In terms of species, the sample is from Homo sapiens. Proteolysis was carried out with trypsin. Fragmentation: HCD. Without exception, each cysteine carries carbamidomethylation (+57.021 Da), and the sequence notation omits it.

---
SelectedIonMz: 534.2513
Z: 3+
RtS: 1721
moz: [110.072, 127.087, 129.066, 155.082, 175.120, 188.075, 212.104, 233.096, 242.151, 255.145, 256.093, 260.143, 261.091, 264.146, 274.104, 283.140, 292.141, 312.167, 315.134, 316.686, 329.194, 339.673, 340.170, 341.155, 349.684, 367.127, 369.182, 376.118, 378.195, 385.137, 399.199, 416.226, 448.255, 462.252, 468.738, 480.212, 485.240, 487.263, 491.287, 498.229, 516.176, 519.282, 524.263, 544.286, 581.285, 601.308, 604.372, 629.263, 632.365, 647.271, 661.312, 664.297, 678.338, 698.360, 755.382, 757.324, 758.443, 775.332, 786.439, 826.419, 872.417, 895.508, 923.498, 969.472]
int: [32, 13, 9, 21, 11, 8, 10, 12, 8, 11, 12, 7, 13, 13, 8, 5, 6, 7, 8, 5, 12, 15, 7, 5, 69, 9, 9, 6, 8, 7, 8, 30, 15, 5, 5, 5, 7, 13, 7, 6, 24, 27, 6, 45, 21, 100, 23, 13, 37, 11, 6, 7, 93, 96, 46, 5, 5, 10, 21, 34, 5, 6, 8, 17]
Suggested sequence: MEDGTLQAGPGGASGPR
Match probability: 0.99
PTMs: none
Cleavages seen: 12 of 16
From protein: DNA polymerase subunit gamma-1 (POLG, P54098)
Protein positions: 774-790
Organism: Homo sapiens
Order not shown by the fragments: M1-E2, G4-L6, G15-P16
Peak assignments:
175.12: y1
329.19: y3
416.23: y4
487.26: y5
544.29: y6
601.31: y7
698.36: y8
349.68: y8^2
755.38: y9
378.20: y9^2
826.42: y10
261.09: b2
376.12: b3
647.27: b6
775.33: b7
255.15: y2-NH3
312.17: y3-NH3
399.20: y4-NH3
468.74: y11-H2O^2
516.18: b5-H2O
629.26: b6-H2O
757.32: b7-H2O
233.10: a2
127.09: internal GP-CO
129.07: internal AG
155.08: internal GP
212.10: internal GPG
242.15: internal LQ
256.09: internal DGT-H2O
274.10: internal DGT
283.14: internal AGPG
Probably co-isolated: RPQHLPGHPGWYR [z=3] - b4 519.28, y3 524.26, y4 581.29, b5 632.37, y5 678.34, b7 786.44, y7 872.42, b8 923.50, y8 969.47